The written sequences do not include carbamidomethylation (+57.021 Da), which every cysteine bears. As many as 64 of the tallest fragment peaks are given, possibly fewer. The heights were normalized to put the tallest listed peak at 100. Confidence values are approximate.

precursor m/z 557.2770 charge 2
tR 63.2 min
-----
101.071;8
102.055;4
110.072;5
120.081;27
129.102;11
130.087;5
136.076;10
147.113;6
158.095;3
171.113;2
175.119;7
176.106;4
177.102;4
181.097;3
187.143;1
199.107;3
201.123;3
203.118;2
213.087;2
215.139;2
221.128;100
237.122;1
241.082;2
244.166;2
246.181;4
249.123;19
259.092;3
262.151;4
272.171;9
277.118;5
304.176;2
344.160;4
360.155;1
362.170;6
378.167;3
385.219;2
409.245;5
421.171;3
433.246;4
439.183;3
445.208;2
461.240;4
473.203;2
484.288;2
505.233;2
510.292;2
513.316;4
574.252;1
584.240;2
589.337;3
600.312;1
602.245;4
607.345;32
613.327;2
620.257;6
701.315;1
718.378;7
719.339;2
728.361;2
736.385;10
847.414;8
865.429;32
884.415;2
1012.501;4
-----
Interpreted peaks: y1 at 147.11 | y2 at 246.18 | y3 at 409.25 | y4 at 510.29 | y5 at 607.35 | y5(2+) at 304.18 | y6 at 736.39 | y7 at 865.43 | y8 at 1012.50 | b2 at 249.12 | b3 at 378.17 | y1-H2O at 129.10 | y1-NH3 at 130.09 | y5-H2O at 589.34 | y6-H2O at 718.38 | y7-H2O at 847.41 | b3-H2O at 360.16 | a2 at 221.13 | internal-PT-CO at 171.11 | internal-PT-H2O at 181.10 | internal-PT at 199.11 | internal-EE-H2O at 241.08 | internal-EE at 259.09 | internal-FE at 277.12 | internal-PTY-H2O at 344.16 | internal-PTY at 362.17 | internal-PTYV at 461.24 | Imm-E at 102.06 | Imm-F at 120.08 | Imm-Y at 136.08
Candidates:
1) TFEEPTYVK, confident
Calculated monoisotopic mass: 1112.5390 Da | Intensity explained: 76% | Backbone bonds with an ion: 8 of 8 | Order taken from the database: none

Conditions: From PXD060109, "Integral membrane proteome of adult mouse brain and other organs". Biological source: Mus musculus. Sample conditions: genotype: wild type; material: skeletal muscle; extract: integral membrane fraction (carbonate-extracted); time: adult. The peptides come from proteins digested with trypsin.